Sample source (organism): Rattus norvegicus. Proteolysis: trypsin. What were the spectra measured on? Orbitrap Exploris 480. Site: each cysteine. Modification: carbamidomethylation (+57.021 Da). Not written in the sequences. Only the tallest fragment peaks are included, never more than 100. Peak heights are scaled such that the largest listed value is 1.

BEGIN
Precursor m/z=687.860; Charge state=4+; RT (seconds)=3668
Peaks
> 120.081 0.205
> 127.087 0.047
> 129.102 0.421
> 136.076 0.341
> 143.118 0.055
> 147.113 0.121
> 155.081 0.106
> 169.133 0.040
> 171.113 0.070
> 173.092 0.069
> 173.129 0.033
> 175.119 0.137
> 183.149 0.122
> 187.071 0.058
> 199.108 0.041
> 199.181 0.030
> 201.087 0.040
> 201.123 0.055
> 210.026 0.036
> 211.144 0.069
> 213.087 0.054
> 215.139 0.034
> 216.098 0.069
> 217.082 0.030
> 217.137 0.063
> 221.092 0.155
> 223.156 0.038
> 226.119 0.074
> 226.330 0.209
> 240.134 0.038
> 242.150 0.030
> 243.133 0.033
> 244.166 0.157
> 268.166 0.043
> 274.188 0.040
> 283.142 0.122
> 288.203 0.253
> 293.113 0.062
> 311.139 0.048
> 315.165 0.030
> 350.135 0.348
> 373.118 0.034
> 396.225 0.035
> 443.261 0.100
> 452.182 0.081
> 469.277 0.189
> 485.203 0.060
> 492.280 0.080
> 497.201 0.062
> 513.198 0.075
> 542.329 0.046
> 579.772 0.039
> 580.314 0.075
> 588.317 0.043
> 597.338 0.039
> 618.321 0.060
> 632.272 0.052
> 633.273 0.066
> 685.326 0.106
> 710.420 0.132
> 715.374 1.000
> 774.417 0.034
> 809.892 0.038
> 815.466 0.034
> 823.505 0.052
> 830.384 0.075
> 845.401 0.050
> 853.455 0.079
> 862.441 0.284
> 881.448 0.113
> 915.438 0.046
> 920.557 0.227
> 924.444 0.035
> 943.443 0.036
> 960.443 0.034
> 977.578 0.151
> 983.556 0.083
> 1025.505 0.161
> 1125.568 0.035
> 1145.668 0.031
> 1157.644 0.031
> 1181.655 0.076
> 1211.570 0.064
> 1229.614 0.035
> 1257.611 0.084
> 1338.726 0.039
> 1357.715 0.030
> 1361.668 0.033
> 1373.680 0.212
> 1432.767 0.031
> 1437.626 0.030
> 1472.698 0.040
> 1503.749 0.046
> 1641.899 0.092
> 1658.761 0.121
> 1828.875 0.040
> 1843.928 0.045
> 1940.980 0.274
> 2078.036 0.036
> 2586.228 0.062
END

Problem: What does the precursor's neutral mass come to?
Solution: Neutral mass = 4 × (m/z − 1.00728) = 2747.411 Da.

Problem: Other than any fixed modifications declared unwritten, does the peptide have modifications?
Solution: Negative.

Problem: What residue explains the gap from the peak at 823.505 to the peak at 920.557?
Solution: Here the gap is 97.052, a match for proline (P) with its residue mass of 97.053.

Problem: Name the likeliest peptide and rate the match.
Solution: AREDKDLDSQVSQEGLGPLLQPQPK (secure)

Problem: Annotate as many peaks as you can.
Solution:
y1: 147.113
y2: 244.166
y4: 469.277
y5: 597.338
y6: 710.420
y7: 823.505
y8: 920.557
y9: 977.578
b8: 943.443
b10^2+: 579.772
b11: 1257.611
b13: 1472.698
b15: 1658.761
b17: 1828.875
y1-H2O: 129.102
y5-NH3: 580.314
a11: 1229.614